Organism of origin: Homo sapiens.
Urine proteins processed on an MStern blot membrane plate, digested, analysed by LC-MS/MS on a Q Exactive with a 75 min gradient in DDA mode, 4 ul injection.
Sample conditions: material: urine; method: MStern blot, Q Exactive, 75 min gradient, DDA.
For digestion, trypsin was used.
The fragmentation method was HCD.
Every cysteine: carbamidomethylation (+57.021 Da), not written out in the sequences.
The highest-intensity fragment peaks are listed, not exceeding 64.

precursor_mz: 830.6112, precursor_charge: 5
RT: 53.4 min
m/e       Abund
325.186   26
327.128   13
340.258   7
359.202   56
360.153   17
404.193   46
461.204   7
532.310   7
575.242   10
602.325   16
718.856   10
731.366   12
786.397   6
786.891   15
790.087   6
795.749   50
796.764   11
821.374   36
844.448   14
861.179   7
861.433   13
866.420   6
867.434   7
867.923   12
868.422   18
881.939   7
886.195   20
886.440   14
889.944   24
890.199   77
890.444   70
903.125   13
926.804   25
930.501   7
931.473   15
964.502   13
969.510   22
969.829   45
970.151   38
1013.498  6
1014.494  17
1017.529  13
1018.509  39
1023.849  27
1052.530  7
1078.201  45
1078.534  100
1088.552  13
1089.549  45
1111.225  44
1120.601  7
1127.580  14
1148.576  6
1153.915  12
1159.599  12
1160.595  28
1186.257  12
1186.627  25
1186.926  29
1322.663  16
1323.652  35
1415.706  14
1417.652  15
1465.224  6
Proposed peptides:
- FTETNPQVYYQASLRPYGVTVYHSLRQPYATNPCK: 90%
Modified residues: only the fixed ones
Formula: C188H278N50O55S
Calculated mass: 4148.0214 Da
Error: -0.4 ppm
Matched intensity: 33%
Bond coverage: 13 of 34
Taxon: Homo sapiens
Residues the ladder does not order: F1-N5, P6-Q7, S13-P16, Y17-G18, V19-V21, H23-Y29, A30-N32, P33-K35
Assigned peaks:
325.186	internal-PQV
360.153	b(3)-H2O
404.193	y(3)
461.204	b(4)-H2O
575.242	b(5)-H2O
786.397	y(13)++
867.923	y(14)++
868.422	y(14)++ isotope
903.125	y(23)+++
926.804	y(24)+++
969.510	y(25)+++
1017.529	y(17)++
1023.849	y(26)+++
1078.201	y(27)+++
1078.534	y(27)+++ isotope
1111.225	y(28)+++
1127.580	y(19)++
1153.915	b(29)+++
1186.257	y(30)+++